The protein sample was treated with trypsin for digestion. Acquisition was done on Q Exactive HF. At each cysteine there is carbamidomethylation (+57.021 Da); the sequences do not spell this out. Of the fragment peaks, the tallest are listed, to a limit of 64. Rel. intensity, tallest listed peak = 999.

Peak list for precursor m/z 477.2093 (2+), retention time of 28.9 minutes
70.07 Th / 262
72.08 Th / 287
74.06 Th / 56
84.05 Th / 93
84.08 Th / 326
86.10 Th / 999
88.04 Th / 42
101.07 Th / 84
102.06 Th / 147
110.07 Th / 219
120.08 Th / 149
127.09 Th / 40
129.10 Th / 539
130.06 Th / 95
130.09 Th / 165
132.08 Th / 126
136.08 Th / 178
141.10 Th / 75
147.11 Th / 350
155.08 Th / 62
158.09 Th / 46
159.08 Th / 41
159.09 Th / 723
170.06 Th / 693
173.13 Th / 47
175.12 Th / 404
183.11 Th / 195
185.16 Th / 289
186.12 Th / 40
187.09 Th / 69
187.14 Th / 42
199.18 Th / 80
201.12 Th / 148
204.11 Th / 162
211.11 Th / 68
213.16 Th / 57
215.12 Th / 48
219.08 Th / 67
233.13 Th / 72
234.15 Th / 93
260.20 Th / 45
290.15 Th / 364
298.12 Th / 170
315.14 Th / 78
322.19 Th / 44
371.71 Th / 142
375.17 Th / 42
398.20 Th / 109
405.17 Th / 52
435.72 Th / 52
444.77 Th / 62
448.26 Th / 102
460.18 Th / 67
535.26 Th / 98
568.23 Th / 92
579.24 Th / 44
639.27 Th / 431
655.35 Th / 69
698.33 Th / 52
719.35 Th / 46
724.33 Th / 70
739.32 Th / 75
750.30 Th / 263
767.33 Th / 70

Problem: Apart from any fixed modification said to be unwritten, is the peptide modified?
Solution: No, there is none to report.

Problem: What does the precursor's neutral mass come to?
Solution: Multiplying (m/z − 1.00728) by 2 gives a neutral mass of 952.404 Da.

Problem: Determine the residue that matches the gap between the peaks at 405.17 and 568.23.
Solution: The gap amounts to 163.06; the matching residue is tyrosine (Y) at residue mass 163.06.

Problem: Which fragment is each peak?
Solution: 175.12 y1, 290.15 y2, 405.17 y3, 568.23 y4, 639.27 y5, 767.33 y6, 315.14 b2, 158.09 y1-NH3, 750.30 y6-NH3, 375.17 y6-H2O^2+, 298.12 b2-NH3, 84.05 imm. Q-NH3, 88.04 imm. D, 101.07 imm. Q, 136.08 imm. Y, 159.09 imm. W

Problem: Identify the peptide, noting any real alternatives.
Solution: WQAYDDR (confidence 99%)

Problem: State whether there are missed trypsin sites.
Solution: The peptide contains none.